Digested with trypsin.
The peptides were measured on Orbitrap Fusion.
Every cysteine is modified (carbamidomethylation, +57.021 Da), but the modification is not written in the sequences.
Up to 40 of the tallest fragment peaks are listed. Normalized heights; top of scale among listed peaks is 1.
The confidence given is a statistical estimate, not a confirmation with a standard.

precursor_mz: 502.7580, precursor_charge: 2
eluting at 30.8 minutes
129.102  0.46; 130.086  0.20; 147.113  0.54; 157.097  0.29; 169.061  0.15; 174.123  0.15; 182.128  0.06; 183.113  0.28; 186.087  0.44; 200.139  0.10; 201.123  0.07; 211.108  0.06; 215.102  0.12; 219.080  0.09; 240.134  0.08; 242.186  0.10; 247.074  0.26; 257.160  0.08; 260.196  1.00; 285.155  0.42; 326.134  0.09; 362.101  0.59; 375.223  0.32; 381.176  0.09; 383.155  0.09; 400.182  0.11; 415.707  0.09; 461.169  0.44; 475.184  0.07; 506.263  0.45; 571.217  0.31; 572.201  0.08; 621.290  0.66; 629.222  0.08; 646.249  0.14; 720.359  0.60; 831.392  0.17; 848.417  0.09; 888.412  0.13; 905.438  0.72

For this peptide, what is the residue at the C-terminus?
That is lysine (K).

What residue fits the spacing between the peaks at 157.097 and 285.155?
The residue matching the gap of 128.058 is glutamine (Q), residue mass 128.059.

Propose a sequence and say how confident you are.
VGQVDMDIK [0.99]

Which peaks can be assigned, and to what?
147.113 [y1], 260.196 [y2], 375.223 [y3], 506.263 [y4], 621.290 [y5], 720.359 [y6], 848.417 [y7], 905.438 [y8], 157.097 [b2], 285.155 [b3], 130.086 [y1-17], 242.186 [y2-18], 831.392 [y7-17], 415.707 [y7-18^2], 888.412 [y8-17], 129.102 [a2], 257.160 [a3], 186.087 [int GQ], 215.102 [int VD], 219.080 [int DM-28], 247.074 [int DM], 362.101 [int DMD], 400.182 [int GQVD], 461.169 [int VDMD], 475.184 [int DMDI]

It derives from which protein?
Kinesin-like protein KIF1C (KIF1C, O43896), residues 525 to 533.

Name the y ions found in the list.
y1, y2, y3, y4, y5, y6, y7 and y8.

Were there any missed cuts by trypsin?
Zero.